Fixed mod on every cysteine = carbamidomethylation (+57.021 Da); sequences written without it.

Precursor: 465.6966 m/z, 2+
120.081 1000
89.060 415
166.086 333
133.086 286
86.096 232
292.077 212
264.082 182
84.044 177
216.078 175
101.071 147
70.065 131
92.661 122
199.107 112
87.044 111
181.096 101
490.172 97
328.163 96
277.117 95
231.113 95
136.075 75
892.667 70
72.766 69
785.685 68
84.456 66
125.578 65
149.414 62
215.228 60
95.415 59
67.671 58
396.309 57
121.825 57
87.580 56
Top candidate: CMPTFQF (90%)
Elemental formula: C42H59N9O11S2 | Monoisotopic mass: 929.3775 Da | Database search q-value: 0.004 | From protein: Thioredoxin (TXN, P10599) | Protein positions: 73-79 | Species: Homo sapiens | Precursor neutral mass: 929.379 Da | Termini: one end was not made by the enzyme
Peak identities: 120.081 [immonium F], 166.086 [y1], 292.077 [b2], 264.082 [a2], 84.044 [immonium Q-NH3], 101.071 [immonium Q], 70.065 [immonium P], 199.107 [internal PT], 181.096 [internal PT-H2O], 490.172 [b4], 277.117 [y2-NH3]

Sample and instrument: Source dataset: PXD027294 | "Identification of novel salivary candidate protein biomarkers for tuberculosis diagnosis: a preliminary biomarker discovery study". The sample originates from Homo sapiens. Sample details: material: saliva. Peptides were generated by digestion with trypsin. The measurements used Q Exactive as the mass spectrometer and HCD for fragmentation.